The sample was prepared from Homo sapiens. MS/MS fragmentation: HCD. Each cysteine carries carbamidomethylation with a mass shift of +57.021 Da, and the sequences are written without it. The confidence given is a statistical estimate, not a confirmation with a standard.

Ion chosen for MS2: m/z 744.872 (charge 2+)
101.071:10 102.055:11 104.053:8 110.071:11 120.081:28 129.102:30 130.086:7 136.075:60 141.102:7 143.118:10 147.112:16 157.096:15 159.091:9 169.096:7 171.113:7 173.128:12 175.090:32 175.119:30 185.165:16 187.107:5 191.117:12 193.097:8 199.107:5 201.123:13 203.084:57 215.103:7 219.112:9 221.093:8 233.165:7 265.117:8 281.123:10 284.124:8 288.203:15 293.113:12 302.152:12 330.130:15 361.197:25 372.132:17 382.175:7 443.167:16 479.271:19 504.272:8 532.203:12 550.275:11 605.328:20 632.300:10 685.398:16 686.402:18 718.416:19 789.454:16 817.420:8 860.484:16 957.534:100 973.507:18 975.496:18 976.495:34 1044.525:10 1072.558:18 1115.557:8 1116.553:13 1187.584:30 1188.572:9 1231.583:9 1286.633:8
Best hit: MAVDDPAAITSEIR
Confidence in the match: firm, 99%
Could also be: -
Modified residues: none | Formula: C62H105N17O23S | Theoretical neutral mass: 1487.7290 Da | Matched intensity: 42% | Bond coverage: 11 of 13 | Protein match: E3 UFM1-protein ligase 1 (UFL1, O94874) | Protein positions: 595-608 | Taxon: Homo sapiens
Ion assignments: immonium E 102.055, immonium M 104.053, a2 175.090, y1 175.119, b2 203.084, int. DPA 284.124, y2 288.203, b3 302.152, int. VDD 330.130, y9(2+) 479.271, y4 504.272, b5 532.203, y5 605.328, y6 718.416, y7 789.454, y8 860.484, y9 957.534, y10 1072.558, y11 1187.584